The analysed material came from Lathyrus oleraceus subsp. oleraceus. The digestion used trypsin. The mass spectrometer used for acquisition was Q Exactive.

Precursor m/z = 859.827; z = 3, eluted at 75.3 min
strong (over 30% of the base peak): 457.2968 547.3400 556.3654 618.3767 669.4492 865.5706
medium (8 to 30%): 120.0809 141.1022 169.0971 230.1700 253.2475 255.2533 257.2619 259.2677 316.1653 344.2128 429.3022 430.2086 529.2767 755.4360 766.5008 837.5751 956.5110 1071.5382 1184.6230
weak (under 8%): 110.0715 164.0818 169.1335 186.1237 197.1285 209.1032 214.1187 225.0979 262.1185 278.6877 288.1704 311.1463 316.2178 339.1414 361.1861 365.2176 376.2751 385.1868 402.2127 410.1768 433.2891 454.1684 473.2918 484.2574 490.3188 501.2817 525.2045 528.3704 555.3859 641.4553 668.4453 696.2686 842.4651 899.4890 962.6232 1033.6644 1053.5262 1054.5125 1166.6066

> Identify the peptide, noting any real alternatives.
[+229.1629]-NLVLPVPAFNVIN[+0.9840]GGSHAGNK[+229.1629] (confidence 99%)

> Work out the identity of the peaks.
669.4492 b4 | 556.3654 b3 | 865.5706 b6 | 457.2968 b2 | 547.3400 y3 | 618.3767 y4 | 1071.5382 y9 | 956.5110 y8 | 169.0971 int PA | 230.1700 intact tag | 766.5008 b5 | 344.2128 b1 | 430.2086 int PAFN | 755.4360 y5 | 429.3022 a2 | 837.5751 a6 | 316.1653 int PAF | 1184.6230 y10 | 120.0809 immonium F | 141.1022 int PA-CO | 529.2767 int PAFNV | 110.0715 immonium H | 376.2751 y1 | 528.3704 a3 | 262.1185 int FN | 1033.6644 b8 | 490.3188 y2 | 169.1335 int PV-CO | 1054.5125 y9-NH3 | 641.4553 a4 | 899.4890 y7 | 197.1285 int PV | 186.1237 int NV-CO | 842.4651 y6 | 209.1032 int HA | 365.2176 int PVPA | 962.6232 b7 | 1053.5262 y9-H2O | 1166.6066 y10-H2O | 316.2178 a1 | 361.1861 int FNV | 225.0979 int SH | 214.1187 int NV | 339.1414 int GGSH | 473.2918 y2-NH3

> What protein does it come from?
phosphopyruvate hydratase (KIW84_031434, A0A9D4XT24, Pisum sativum), residues 147 to 167.